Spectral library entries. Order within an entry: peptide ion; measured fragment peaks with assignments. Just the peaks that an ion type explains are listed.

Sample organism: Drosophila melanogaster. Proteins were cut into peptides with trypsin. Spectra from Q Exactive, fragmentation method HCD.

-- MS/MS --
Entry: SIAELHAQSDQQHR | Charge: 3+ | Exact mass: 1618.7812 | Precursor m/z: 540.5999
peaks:
101.071 (5) = imm(Q)
102.055 (8) = imm(E)
110.072 (38) = imm(H)
173.093 (8) = int. AE-CO
173.128 (100) = a2
175.119 (15) = y1
201.087 (7) = int. AE
201.123 (14) = b2
209.105 (7) = int. HA
223.156 (3) = int. LH-CO
251.149 (6) = int. LH
312.177 (5) = y2
440.236 (3) = y3
451.229 (6) = int. AELH
551.269 (3) = y4-NH3
553.756 (15) = y9++
554.258 (18) = y9++ iso1
568.295 (9) = y4
610.300 (7) = y10++
701.823 (4) = y12-NH3++
710.340 (23) = y12++
770.355 (10) = y6
898.409 (14) = y7
952.418 (4) = y8-NH3
969.448 (26) = y8
1106.500 (4) = y9
Confidence: almost certain, 99%

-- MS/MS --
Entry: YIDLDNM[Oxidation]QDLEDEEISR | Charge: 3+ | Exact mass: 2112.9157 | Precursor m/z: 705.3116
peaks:
101.071 (12) = imm(Q)
102.055 (13) = imm(E)
136.076 (100) = imm(Y)
173.128 (6) = int. IS-CO
175.119 (12) = y1
201.123 (14) = int. IS
202.082 (5) = int. DN-CO
227.066 (5) = int. ED-H2O
229.118 (8) = int. ID
230.078 (4) = int. DN
245.077 (6) = int. ED
249.160 (56) = a2
262.151 (16) = y2
277.155 (14) = b2
374.117 (6) = int. EDE
375.236 (15) = y3
391.128 (5) = int. M[Oxidation]QD
392.180 (14) = b3
504.278 (17) = y4
615.311 (6) = y5-H2O
633.320 (24) = y5
748.347 (38) = y6
859.377 (9) = y7-H2O
877.389 (35) = y7
990.470 (18) = y8
1105.501 (12) = y9
1124.450 (5) = b9
Confidence: almost certain, 99%

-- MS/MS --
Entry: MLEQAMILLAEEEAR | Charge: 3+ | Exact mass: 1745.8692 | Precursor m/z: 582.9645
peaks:
101.071 (5) = imm(Q)
102.055 (10) = imm(E)
104.053 (14) = imm(M)
157.134 (6) = int. LA-CO
158.092 (7) = y1-NH3
173.092 (6) = int. AE-CO
175.119 (22) = y1
185.128 (6) = int. LA
199.181 (11) = int. IL-CO
201.087 (8) = int. AE
217.137 (19) = a2
227.175 (7) = int. IL
229.131 (5) = y2-NH3
240.097 (5) = int. EQ-H2O
241.081 (6) = int. EE-H2O
243.133 (6) = int. LE
245.131 (11) = b2
246.156 (28) = y2
258.108 (6) = int. EQ
259.092 (5) = int. EE
311.135 (8) = int. EQA-H2O
316.169 (6) = int. AMI
329.144 (5) = int. EQA
331.144 (5) = int. QAM
374.174 (5) = b3
375.199 (14) = y3
502.234 (6) = b4
504.239 (29) = y4
573.272 (21) = b5
615.269 (5) = y5-H2O
633.283 (41) = y5
704.318 (100) = b6
799.411 (5) = y14-H2O++
817.402 (61) = b7
930.487 (22) = b8
1043.571 (5) = b9
Confidence: almost certain, 99%

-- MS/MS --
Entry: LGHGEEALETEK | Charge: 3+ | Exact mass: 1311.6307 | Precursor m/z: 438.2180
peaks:
102.055 (50) = imm(E)
110.071 (79) = imm(H)
129.102 (100) = y1-H2O
130.086 (63) = y1-NH3
147.113 (90) = y1
258.145 (19) = y2-H2O
276.156 (11) = y2
377.203 (32) = y3
488.236 (29) = y4-H2O
506.247 (36) = y4
619.333 (23) = y5
623.279 (25) = b6
666.323 (12) = a7
676.303 (10) = b7-H2O
694.316 (32) = b7
Confidence: almost certain, 99%